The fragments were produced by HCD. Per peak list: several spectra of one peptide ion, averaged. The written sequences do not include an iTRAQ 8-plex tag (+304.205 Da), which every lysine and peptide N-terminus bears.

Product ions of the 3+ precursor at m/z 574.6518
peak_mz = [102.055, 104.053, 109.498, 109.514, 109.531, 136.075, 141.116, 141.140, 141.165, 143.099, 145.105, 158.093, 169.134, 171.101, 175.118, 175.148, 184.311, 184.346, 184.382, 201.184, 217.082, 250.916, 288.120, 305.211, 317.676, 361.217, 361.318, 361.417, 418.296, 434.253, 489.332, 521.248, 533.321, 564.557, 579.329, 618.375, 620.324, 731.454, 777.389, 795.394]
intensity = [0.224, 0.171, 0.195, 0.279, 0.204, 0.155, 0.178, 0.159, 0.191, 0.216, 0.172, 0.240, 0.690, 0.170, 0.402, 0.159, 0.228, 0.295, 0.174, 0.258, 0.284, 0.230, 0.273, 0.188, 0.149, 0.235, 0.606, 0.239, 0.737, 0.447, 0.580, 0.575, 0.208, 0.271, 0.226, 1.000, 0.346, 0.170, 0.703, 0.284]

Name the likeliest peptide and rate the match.
  EVDEVLLVGGMTR (confidence 0.99)

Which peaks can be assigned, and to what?
| m/z | ion |
|---|---|
| 102.055 | imm(E) |
| 104.053 | imm(M) |
| 158.093 | y1-NH3 |
| 175.118 | y1 |
| 305.211 | cleaved tag |
| 434.253 | b1 |
| 521.248 | y5 |
| 533.321 | b2 |
| 777.389 | b4 |

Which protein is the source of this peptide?
Heat shock 70 kDa protein 9, mitochondrial (HSP70-9, Q8GUM2), residues 377 to 389 (other genes whose proteins hold it: 1).

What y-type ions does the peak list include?
y1 and y5.

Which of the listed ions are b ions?
b1, b2 and b4.